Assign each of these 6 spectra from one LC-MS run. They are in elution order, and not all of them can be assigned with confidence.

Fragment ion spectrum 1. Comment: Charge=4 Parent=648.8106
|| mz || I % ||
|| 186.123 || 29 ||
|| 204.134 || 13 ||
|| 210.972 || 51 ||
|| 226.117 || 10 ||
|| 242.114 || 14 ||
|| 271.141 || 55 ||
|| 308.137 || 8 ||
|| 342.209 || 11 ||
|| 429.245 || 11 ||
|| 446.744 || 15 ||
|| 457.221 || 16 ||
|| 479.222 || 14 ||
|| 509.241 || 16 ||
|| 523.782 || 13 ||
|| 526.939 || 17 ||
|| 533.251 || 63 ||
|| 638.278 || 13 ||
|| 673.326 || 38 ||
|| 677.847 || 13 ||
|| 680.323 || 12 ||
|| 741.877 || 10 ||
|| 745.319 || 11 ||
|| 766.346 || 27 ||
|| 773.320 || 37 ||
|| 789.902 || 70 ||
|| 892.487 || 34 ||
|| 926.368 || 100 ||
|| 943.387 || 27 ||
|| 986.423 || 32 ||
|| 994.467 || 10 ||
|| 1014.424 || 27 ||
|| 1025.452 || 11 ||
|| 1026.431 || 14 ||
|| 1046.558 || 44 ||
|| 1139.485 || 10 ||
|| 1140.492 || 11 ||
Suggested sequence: GDRGENGSP(ox)GAP(ox)GAPGHPGPP(ox)GPVGPAGK (15%); GDRGENGSP(ox)GAPGAP(ox)GHPGPP(ox)GPVGPAGK (15%)
Too few site-determining ions to place the modification firmly.
Labelled peaks, assuming the first:
- y2-H2O, 186.12
- y2, 204.13
- int(GAP), 226.12
- int(P(ox)GA), 242.11
- y5, 429.25
- y10²⁺, 446.74
- y12²⁺, 523.78
- y18³⁺, 526.94
- a8, 745.32
- b8, 773.32
- y18²⁺, 789.90
- y10, 892.49
- b10-NH3, 926.37
- b10, 943.39
- a11, 986.42
- b11, 1014.42
- y12, 1046.56

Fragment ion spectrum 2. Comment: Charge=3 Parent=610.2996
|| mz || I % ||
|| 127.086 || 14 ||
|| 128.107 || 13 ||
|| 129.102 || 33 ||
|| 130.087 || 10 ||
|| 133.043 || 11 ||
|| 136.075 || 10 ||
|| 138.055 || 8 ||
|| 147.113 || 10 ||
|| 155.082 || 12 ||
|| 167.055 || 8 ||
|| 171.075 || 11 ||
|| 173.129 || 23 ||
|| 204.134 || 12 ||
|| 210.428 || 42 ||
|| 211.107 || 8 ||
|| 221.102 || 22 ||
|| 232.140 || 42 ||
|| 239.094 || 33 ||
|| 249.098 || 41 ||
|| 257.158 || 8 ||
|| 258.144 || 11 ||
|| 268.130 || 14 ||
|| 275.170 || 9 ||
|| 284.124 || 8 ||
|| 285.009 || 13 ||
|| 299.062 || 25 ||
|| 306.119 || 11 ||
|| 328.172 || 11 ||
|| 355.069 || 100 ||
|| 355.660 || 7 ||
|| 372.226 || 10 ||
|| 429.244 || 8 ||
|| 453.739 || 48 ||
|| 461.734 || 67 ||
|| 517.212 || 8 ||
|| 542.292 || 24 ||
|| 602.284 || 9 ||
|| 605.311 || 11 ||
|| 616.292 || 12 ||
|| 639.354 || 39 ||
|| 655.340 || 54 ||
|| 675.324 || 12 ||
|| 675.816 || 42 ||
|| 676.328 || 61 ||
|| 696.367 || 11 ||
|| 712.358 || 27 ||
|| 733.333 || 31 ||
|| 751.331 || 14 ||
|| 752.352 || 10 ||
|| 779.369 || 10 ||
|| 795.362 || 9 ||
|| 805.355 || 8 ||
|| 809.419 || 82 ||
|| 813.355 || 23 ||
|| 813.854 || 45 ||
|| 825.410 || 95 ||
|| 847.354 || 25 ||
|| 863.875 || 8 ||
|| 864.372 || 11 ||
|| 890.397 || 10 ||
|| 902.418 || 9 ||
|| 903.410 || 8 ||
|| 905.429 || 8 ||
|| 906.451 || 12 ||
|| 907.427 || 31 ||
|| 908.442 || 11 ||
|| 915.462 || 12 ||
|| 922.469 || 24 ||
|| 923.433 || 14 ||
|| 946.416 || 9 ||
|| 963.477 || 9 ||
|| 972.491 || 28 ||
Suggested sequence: VGPP(ox)GPSGNAGPP(ox)GP(ox)P(ox)GPAGK (60%)
Labelled peaks:
- a2, 129.10
- y1-NH3, 130.09
- y1, 147.11
- y2, 204.13
- y3-H2O, 257.16
- y3-NH3, 258.14
- int(GPP(ox)), 268.13
- y3, 275.17
- int(P(ox)GP(ox)), 284.12
- y7²⁺, 328.17
- y4, 372.23
- y5, 429.24
- y10²⁺, 461.73
- y6, 542.29
- y7, 655.34
- y8, 712.36
- b9, 779.37
- y9, 825.41
- b11-NH3, 890.40
- y10-NH3, 905.43
- b11, 907.43
- y10, 922.47

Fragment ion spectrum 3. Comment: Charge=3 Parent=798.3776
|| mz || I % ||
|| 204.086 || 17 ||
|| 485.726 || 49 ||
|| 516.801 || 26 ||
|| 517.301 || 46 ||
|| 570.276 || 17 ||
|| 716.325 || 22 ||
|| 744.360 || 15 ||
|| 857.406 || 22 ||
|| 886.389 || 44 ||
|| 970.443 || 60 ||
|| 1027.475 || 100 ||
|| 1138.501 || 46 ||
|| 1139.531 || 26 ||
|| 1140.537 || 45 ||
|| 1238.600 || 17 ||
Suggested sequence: GDTGAKGEP(ox)GPVGVQGP(ox)P(ox)GPAGEEGK (35%)
Labelled peaks:
- y10²⁺, 485.73
- b13²⁺, 570.28
- b8, 716.33
- y8, 744.36
- y9, 857.41
- b10, 886.39
- y10, 970.44
- y11, 1027.48
- y12-NH3, 1138.50
- b13, 1139.53
- b14, 1238.60

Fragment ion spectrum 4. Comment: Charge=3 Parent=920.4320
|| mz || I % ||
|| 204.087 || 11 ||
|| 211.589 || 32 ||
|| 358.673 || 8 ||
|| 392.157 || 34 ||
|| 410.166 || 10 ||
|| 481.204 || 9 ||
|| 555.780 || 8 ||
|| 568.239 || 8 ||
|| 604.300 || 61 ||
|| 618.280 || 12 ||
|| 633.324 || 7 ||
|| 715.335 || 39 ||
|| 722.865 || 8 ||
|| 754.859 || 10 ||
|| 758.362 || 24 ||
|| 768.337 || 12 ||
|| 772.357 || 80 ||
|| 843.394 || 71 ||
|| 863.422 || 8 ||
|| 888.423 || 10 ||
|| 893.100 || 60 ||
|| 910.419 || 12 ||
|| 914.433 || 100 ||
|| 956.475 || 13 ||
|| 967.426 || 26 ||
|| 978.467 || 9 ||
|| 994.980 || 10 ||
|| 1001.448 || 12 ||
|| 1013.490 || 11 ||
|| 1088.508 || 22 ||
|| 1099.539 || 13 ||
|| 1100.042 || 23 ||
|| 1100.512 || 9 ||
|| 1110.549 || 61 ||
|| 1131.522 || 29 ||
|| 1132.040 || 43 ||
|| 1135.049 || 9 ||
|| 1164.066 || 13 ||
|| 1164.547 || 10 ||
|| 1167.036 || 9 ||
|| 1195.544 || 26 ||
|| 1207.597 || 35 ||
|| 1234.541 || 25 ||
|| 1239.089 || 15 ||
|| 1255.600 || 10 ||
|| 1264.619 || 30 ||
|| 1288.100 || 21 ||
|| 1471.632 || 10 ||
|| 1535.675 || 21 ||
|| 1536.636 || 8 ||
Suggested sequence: QGPSGASGERGPP(ox)GP(ox)MGPPGLAGPP(ox)GESGR (45%); QGPSGASGERGPP(ox)GPM(ox)GPPGLAGPP(ox)GESGR (25%)
Too few site-determining ions to place the modification firmly.
Labelled peaks, assuming the first:
- b5-NH3, 410.17
- b6-NH3, 481.20
- y12²⁺, 555.78
- b7-NH3, 568.24
- y13²⁺, 604.30
- y6, 618.28
- y7, 715.34
- y16²⁺, 754.86
- b17-NH3²⁺, 768.34
- y8, 772.36
- y9, 843.39
- y19²⁺, 888.42
- p-H2O³⁺, 914.43
- y10, 956.48
- b11-NH3, 967.43
- y21²⁺, 994.98
- y11, 1013.49
- y12, 1110.55
- y24²⁺, 1131.52
- y25²⁺, 1167.04
- y26²⁺, 1195.54
- y13, 1207.60
- b14-NH3, 1234.54
- y27²⁺, 1239.09
- y14, 1264.62
- b17-NH3, 1535.68

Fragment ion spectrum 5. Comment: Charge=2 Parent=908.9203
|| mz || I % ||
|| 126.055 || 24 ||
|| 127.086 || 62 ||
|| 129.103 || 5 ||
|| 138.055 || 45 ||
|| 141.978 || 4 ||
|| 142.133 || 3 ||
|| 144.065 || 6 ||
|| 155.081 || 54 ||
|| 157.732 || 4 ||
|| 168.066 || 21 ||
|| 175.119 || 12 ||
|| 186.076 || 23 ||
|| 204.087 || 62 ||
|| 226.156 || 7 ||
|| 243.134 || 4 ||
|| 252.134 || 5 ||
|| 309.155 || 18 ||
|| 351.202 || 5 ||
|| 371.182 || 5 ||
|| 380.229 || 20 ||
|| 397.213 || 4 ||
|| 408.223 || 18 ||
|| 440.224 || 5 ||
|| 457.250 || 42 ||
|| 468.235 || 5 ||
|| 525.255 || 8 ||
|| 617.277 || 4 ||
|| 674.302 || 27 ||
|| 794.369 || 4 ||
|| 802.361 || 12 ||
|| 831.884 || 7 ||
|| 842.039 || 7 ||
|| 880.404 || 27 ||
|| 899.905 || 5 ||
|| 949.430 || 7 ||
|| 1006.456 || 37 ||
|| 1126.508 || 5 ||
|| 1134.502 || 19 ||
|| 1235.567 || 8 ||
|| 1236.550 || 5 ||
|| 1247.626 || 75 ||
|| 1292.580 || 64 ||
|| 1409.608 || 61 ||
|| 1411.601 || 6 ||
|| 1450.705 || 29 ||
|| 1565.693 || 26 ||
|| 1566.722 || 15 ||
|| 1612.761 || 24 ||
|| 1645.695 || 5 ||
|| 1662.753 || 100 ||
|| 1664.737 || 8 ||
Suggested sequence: GPPGVN(deam)GTQGFQGC(cam)PGQR at M+2 (85%)
Labelled peaks:
- a2, 127.09
- b2, 155.08
- y1, 175.12
- b3, 252.13
- b4, 309.16
- int(PPGV), 351.20
- a5, 380.23
- b5, 408.22
- y4-NH3, 440.22
- y4, 457.25
- y5, 617.28
- y6, 674.30
- y7, 802.36
- y8, 949.43
- y9, 1006.46
- y10, 1134.50
- y11, 1235.57
- y12, 1292.58

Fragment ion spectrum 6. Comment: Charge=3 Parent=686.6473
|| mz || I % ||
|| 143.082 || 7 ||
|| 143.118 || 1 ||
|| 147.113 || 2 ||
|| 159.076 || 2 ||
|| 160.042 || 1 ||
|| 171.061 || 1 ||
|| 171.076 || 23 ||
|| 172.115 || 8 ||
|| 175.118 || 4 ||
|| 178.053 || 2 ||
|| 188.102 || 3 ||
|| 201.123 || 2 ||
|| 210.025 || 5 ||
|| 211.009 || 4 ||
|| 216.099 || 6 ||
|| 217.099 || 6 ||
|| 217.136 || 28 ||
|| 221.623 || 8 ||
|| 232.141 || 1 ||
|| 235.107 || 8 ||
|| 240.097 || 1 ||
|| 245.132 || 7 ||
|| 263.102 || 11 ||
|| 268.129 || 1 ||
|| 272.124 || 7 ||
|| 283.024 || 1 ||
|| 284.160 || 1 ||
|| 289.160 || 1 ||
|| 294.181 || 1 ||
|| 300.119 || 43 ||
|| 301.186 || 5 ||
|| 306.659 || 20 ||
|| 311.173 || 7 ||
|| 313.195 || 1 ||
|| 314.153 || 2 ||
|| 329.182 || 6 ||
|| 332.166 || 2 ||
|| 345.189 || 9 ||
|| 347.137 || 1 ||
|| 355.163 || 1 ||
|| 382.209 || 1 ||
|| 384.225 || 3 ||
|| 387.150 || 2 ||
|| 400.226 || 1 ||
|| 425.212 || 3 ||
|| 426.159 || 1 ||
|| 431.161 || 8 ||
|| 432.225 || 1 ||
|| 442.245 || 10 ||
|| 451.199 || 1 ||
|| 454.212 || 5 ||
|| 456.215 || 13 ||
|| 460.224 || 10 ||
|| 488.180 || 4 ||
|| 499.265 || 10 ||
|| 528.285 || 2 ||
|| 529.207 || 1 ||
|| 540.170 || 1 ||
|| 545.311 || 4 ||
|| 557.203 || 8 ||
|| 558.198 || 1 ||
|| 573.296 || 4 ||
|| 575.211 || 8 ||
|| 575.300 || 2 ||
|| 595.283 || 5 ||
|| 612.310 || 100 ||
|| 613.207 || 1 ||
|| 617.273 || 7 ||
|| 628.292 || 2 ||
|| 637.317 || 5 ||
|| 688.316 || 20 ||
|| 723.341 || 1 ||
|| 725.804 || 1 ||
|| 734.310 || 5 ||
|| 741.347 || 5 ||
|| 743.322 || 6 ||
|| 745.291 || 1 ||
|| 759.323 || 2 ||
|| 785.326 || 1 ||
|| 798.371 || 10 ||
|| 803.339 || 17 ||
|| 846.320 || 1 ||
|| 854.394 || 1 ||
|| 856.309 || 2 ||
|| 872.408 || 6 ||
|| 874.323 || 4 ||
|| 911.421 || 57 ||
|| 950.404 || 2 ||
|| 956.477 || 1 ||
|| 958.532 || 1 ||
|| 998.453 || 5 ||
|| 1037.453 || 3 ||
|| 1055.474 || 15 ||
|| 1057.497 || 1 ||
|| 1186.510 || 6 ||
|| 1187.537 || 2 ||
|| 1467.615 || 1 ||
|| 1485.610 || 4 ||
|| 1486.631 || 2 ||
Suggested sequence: MISAGLP(ox)GEMGSP(ox)GEP(ox)GPP(ox)GR (70%)
Labelled peaks:
- int(P(ox)G-CO), 143.08
- int(SA), 159.08
- int(P(ox)G), 171.08
- y1, 175.12
- int(IS), 201.12
- int(SAG), 216.10
- a2, 217.14
- y4²⁺, 221.62
- y2, 232.14
- b2, 245.13
- int(P(ox)GP), 268.13
- int(GLP(ox)), 284.16
- int(P(ox)GE), 300.12
- y6²⁺, 306.66
- b3-H2O, 314.15
- int(ISAG), 329.18
- b3, 332.17
- y3, 345.19
- int(SP(ox)GE), 387.15
- y4-NH3, 425.21
- int(P(ox)GEM), 431.16
- a5, 432.23
- y4, 442.25
- y9²⁺, 456.22
- b5, 460.22
- int(P(ox)GEMG), 488.18
- y5, 499.27
- a6, 545.31
- b6, 573.30
- int(P(ox)GEMGS), 575.21
- y6-NH3, 595.28
- y6, 612.31
- y7-H2O, 723.34
- y15-H2O²⁺, 734.31
- y7, 741.35
- y15²⁺, 743.32
- y8, 798.37
- b9-H2O, 854.39
- b9, 872.41
- y9, 911.42
- y10, 998.45
- y11-H2O, 1037.45
- y11, 1055.47
- y12, 1186.51
- y15-H2O, 1467.62
- y15, 1485.61

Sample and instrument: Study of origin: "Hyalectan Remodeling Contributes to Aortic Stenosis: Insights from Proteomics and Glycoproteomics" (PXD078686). The biological material was derived from Homo sapiens. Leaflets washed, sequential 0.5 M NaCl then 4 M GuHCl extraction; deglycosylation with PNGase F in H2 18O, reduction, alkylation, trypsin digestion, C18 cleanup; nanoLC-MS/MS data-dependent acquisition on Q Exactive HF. Recorded for this sample: material: aortic valve leaflet; extract: 4 M guanidine hydrochloride extract (core matrisome), deglycosylated. The digestion used trypsin. These are HCD spectra acquired on Q Exactive HF.